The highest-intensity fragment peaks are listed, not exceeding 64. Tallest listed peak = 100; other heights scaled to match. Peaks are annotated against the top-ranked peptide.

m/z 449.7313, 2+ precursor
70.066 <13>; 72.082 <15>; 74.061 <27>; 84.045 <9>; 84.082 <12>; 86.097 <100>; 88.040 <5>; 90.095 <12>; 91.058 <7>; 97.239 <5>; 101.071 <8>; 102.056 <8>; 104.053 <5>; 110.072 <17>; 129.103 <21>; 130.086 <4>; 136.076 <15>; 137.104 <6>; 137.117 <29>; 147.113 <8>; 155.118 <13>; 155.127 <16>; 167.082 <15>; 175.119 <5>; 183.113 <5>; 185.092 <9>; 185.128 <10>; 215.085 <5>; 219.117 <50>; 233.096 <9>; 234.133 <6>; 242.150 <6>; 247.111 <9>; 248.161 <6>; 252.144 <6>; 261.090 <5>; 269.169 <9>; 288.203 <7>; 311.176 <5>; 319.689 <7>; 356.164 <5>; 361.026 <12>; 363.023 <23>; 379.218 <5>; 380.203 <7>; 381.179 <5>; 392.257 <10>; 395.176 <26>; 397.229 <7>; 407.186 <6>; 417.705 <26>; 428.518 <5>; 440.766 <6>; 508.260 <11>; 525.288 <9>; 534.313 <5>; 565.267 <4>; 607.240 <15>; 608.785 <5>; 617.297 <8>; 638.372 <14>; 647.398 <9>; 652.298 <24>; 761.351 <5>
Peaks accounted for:
86.10,imm L/I
137.12,y1-H2O
155.13,y1
638.37,y5
508.26,y4-NH3
233.10,a2
269.17,y2
84.05,imm E-H2O
525.29,y4
101.07,imm Q
102.06,a1
380.20,y3-NH3
397.23,y3
319.69,y5++
252.14,y2-NH3
104.05,imm M
379.22,y3-H2O
311.18,y5-NH3++
261.09,b2
356.16,b3-H2O
Candidate: EMLQQNK(+8.01), probability 99%
Mods: a heavy SILAC label on K7
Theoretical neutral mass: 897.4470 Da
Share of listed intensity explained: 35%
Backbone bonds with an ion: 5 of 6
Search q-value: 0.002
Protein's organism: Drosophila melanogaster
Measured neutral mass: 897.448 Da

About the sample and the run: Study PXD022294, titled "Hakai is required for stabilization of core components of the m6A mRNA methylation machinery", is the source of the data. Species of origin: Drosophila melanogaster. Experimental condition: strain: S2R+; material: cells; silac mix: Hakai knockdown (heavy) vs lacZ control knockdown (light), forward. The sample was digested using trypsin. The peptide ions were fragmented by HCD; the mass spectrometer was Q Exactive Plus.